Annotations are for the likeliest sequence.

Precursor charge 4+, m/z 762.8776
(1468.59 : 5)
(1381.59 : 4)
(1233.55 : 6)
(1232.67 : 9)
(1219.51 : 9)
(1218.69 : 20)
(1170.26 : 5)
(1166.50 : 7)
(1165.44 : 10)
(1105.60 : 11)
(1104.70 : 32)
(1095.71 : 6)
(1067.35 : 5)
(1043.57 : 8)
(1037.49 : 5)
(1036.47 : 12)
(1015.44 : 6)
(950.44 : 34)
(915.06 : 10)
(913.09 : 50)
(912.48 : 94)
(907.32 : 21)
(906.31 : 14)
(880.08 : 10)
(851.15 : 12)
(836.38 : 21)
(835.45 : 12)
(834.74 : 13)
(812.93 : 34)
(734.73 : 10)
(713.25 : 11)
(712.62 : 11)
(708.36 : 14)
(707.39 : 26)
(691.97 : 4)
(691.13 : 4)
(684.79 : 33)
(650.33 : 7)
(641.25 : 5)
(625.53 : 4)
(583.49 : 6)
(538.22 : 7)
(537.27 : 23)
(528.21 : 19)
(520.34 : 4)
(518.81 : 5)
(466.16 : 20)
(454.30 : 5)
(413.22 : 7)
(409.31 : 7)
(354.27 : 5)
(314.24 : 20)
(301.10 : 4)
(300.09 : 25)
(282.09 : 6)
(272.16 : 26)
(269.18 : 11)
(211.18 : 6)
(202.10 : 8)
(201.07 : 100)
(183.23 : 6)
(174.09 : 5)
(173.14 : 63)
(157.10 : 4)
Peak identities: 272.16 = y(2) +PR, 409.31 = y(3) +H, 466.16 = y(4) +G, 537.27 = y(5) +A, 269.18 = y(5)++, 650.33 = y(6) +L, 707.39 = y(7) +G, 354.27 = y(7)++, 836.38 = y(8) +E, 907.32 = y(9) +A, 454.30 = y(9)++, 1036.47 = y(10) +E, 518.81 = y(10)++, 1165.44 = y(11) +E, 1381.59 = y(13) +SE, 1468.59 = y(14) +S, 528.21 = y(15)+++ +L, 1104.70 = y(21)++, 1170.26 = y(22)++ +M, 1218.69 = y(23)++ +P, 812.93 = y(23)+++, 851.15 = y(24)+++ +D, 880.08 = y(25)+++ +S, 912.48 = y(26)+++ +P, 950.44 = y(27)+++ +L, 201.07 = b(2) +SL, 314.24 = b(3) +L, 157.10 = y(1)-H2O, 173.14 = a(2), 734.73 = y(14)++ or b(14)++, 834.74 = b(16)++ or y(16)++, 538.22 = y(5) isotope, 708.36 = y(7) isotope, 1037.49 = y(10) isotope, 1166.50 = y(11) isotope
Candidate: SLLPSDPMPSKNISLSSEEEAEGLAGHPR
Chance of being right: 99%
Other candidates: none in contention
Mods: none | Molecular formula: C129H210N36O47S | Monoisotopic mass: 3047.4870 Da | Intensity explained: 71% | Bonds covered: 20 of 28 | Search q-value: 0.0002 | Organism: Mus musculus

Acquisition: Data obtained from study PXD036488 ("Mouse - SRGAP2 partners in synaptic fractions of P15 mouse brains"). The material is from Mus musculus. Conditions of this sample: strain: Swiss; material: brain synaptic membrane fraction; time: postnatal day 15; extract: co-immunoprecipitation, on-bead tryptic digest. Protease used: trypsin. The spectra come from Orbitrap Fusion, and fragmentation was by HCD. Fragment masses are of low resolution, good to about 0.5 m/z.